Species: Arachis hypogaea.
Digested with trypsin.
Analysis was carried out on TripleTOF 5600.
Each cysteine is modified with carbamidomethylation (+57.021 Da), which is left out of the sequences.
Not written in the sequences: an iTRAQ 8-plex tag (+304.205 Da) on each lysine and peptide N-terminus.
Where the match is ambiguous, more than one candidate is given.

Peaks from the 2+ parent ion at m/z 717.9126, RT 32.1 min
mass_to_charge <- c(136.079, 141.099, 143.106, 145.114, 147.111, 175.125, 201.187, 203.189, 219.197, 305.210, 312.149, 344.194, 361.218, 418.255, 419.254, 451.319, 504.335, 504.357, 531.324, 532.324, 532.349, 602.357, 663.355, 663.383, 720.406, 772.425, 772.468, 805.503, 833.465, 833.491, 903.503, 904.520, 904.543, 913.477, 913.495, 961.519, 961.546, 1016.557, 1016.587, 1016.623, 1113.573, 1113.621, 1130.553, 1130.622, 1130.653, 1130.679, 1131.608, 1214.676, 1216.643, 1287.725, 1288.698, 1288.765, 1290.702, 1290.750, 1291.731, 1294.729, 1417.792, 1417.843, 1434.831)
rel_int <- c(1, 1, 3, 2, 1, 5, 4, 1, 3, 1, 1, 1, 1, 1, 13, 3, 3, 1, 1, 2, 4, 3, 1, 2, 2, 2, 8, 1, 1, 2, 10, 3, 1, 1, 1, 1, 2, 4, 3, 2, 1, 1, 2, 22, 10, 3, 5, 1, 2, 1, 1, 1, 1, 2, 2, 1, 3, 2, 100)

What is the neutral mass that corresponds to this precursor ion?
1433.811 Da [(m/z − 1.00728) × 2].

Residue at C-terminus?
Arginine (R).

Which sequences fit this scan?
NLMGLAGLSVR
Posterior probability: 0.99
Also possible: none

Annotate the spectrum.
305.210 tag ion | 344.194 y3-NH3 | 361.218 y3 | 419.254 b1 | 504.335 a2 | 531.324 y5 | 532.349 b2 | 602.357 y6 | 663.383 b3 | 720.406 b4 | 772.468 y8 | 833.491 b5 | 903.503 y9 | 904.520 b6 | 961.546 b7 | 1016.587 y10 | 1434.831 prec

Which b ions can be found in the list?
b1, b2, b3, b4, b5, b6 and b7.

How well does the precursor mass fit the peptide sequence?
The deviation from the calculated m/z of 717.9238 is -15.7 ppm.